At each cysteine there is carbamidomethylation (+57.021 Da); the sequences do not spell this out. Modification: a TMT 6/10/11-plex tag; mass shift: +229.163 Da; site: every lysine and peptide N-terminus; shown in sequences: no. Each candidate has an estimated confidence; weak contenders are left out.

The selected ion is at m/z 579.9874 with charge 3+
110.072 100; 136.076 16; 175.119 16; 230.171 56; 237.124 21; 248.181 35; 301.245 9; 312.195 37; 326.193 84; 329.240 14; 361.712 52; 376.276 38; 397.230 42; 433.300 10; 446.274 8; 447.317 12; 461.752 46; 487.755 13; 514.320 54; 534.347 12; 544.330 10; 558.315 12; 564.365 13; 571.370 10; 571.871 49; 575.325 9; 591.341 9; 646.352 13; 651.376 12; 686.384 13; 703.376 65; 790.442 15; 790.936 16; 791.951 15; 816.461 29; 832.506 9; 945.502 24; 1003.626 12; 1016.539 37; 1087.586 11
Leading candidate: IGNHAAEIGAETIGR
Posterior probability: 0.99
Mods: only the fixed ones; Molecular formula: C71[13C]4H125N22[15N]O24; Calculated mass: 1736.9372 Da; Error: +1.8 ppm; Share of listed intensity explained: 61%; Bond coverage: 9 of 14; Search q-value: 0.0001; From protein: Alpha globin (Hba-a3, A0A9K3Y8D0); Order not shown by the fragments: I1-N3, A10-E11, T12-G14
Assigned peaks:
175.119	y1
446.274	y4
646.352	y6
703.376	y7
816.461	y8
945.502	y9
1016.539	y10
1087.586	y11
514.320	b3
651.376	b4
326.193	b4(2+)
361.712	b5(2+)
397.230	b6(2+)
461.752	b7(2+)
110.072	imm. H
230.171	whole tag

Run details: Source organism: Rattus norvegicus. Sample details: material: adenohypophysis; multiplexed conditions: negative control and GnRH (gonadorelin) treated. Cleaved with trypsin. Run on Q Exactive HF, fragmented with HCD.